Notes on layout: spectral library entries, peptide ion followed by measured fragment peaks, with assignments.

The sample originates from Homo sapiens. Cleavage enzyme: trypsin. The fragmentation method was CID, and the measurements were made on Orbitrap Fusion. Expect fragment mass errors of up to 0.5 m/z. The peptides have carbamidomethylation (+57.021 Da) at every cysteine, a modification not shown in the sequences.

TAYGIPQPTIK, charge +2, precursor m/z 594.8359
Mz=284.19, height=27
Mz=336.00, height=40, annotation=b_3
Mz=341.16, height=22
Mz=355.15, height=21
Mz=356.07, height=38
Mz=375.22, height=38, annotation=b_4-H2O
Mz=393.26, height=43, annotation=b_4
Mz=394.10, height=21
Mz=412.19, height=37
Mz=448.86, height=28
Mz=458.30, height=42, annotation=y_4
Mz=460.35, height=23
Mz=476.16, height=211
Mz=477.33, height=37
Mz=478.29, height=112, annotation=a_5
Mz=479.32, height=25
Mz=482.29, height=44
Mz=488.26, height=134, annotation=b_5-H2O
Mz=489.22, height=53, annotation=b_5-H2O+i
Mz=506.15, height=492, annotation=b_5
Mz=507.18, height=131, annotation=b_5+i
Mz=508.72, height=163, annotation=y_9(2+)
Mz=509.33, height=177
Mz=523.98, height=31
Mz=525.03, height=61
Mz=540.18, height=38
Mz=541.27, height=22
Mz=543.23, height=63
Mz=563.05, height=41
Mz=568.60, height=21
Mz=573.31, height=39
Mz=574.51, height=21
Mz=577.03, height=23
Mz=580.07, height=28
Mz=582.48, height=25
Mz=583.19, height=24
Mz=585.53, height=60
Mz=586.31, height=68
Mz=589.26, height=35
Mz=646.33, height=188
Mz=647.27, height=76
Mz=648.27, height=27
Mz=650.34, height=25
Mz=683.36, height=999, annotation=y_6
Mz=684.40, height=361, annotation=y_6+i
Mz=685.33, height=54
Mz=695.33, height=110
Mz=696.25, height=32
Mz=713.24, height=91, annotation=b_7-H2O
Mz=714.25, height=29
Mz=731.26, height=47, annotation=b_7
Mz=777.30, height=194
Mz=778.26, height=78
Mz=779.21, height=21
Mz=796.48, height=26, annotation=y_7
Mz=848.34, height=33
Mz=849.41, height=33
Mz=853.49, height=82, annotation=y_8
Mz=854.49, height=63
Mz=905.38, height=74
Mz=906.39, height=47
Mz=1016.55, height=46, annotation=y_9
Mz=1017.54, height=37, annotation=y_9+i
Mz=1034.47, height=21
Estimated confidence: 99%

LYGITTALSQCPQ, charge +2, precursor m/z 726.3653
Mz=244.02, height=120, annotation=y_2
Mz=404.14, height=350, annotation=y_3
Mz=532.21, height=133, annotation=y_4
Mz=603.36, height=74
Mz=618.58, height=81
Mz=619.25, height=999, annotation=y_5
Mz=620.23, height=260, annotation=y_5+i
Mz=621.30, height=129
Mz=628.24, height=73
Mz=629.38, height=77
Mz=631.33, height=81, annotation=b_6-H2O
Mz=632.54, height=140
Mz=639.44, height=73
Mz=640.33, height=80
Mz=649.21, height=155, annotation=b_6
Mz=676.23, height=84
Mz=681.45, height=113
Mz=683.09, height=82
Mz=684.32, height=86
Mz=686.84, height=103
Mz=690.73, height=563
Mz=691.60, height=87
Mz=692.56, height=150
Mz=693.32, height=168
Mz=694.60, height=95
Mz=695.62, height=254
Mz=696.47, height=243
Mz=701.21, height=100
Mz=702.34, height=175, annotation=b_7-H2O
Mz=703.36, height=107
Mz=704.52, height=75
Mz=705.71, height=125
Mz=708.44, height=374
Mz=709.28, height=113
Mz=714.02, height=143
Mz=714.88, height=220
Mz=717.11, height=355, annotation=precursor-H2O(2+)
Mz=717.97, height=210
Mz=732.27, height=80, annotation=y_6
Mz=753.32, height=77
Mz=797.47, height=79
Mz=803.30, height=173, annotation=y_7
Mz=804.24, height=77, annotation=y_7+i
Mz=815.42, height=198, annotation=b_8-H2O
Mz=816.36, height=145
Mz=833.41, height=896, annotation=b_8
Mz=834.49, height=460, annotation=b_8+i
Mz=835.59, height=96
Mz=863.44, height=87
Mz=870.39, height=82
Mz=902.45, height=76, annotation=b_9-H2O
Mz=904.44, height=141, annotation=y_8
Mz=920.44, height=161, annotation=b_9
Mz=921.50, height=85, annotation=b_9+i
Mz=939.47, height=103
Mz=1005.38, height=286, annotation=y_9
Mz=1006.39, height=164, annotation=y_9+i
Mz=1030.46, height=136, annotation=b_10-H2O
Mz=1031.51, height=97
Mz=1048.55, height=431, annotation=b_10
Mz=1049.46, height=329, annotation=b_10+i
Mz=1190.51, height=85, annotation=b_11-H2O
Mz=1208.52, height=455, annotation=b_11
Mz=1209.56, height=318, annotation=b_11+i
Estimated confidence: 99%